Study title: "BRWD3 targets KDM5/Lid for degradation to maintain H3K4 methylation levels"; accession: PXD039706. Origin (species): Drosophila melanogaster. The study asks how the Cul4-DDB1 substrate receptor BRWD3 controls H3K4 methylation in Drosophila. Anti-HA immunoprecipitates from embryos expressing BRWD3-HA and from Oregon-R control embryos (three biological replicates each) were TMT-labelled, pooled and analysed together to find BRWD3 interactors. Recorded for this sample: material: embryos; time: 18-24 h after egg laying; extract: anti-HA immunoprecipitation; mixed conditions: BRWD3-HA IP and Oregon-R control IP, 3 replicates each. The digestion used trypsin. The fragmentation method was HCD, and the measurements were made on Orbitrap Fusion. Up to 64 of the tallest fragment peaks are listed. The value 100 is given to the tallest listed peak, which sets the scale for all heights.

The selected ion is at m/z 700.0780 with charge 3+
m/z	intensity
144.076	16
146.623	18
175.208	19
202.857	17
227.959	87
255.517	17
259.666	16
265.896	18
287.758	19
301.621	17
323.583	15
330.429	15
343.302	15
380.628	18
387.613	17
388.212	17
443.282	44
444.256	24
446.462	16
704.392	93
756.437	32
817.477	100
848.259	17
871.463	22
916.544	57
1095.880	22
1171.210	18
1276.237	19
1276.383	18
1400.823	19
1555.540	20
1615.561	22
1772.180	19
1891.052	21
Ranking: {"(+229.16)-NVFNLVLVVDALQPTAR": "fairly confident"}
Modified residues: a TMT 6/10/11-plex tag on the N-terminus
Elemental formula: C93[13C]4H161N24[15N]O26
Monoisotopic mass: 2097.2149 Da
Share of listed intensity explained: 40%
Bond coverage: 7 of 16
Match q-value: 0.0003
Protein: UDP-glucose:glycoprotein glucosyltransferase (Uggt, Q09332)
Residues: 484-500
Stretches of unproven order: N1-V2, F3-N4, L7-V9, A11-Q13, P14-R17
Fragment assignments:
444.256	y4
756.437	y7
871.463	y8
443.282	b2
704.392	b4
817.477	b5
916.544	b6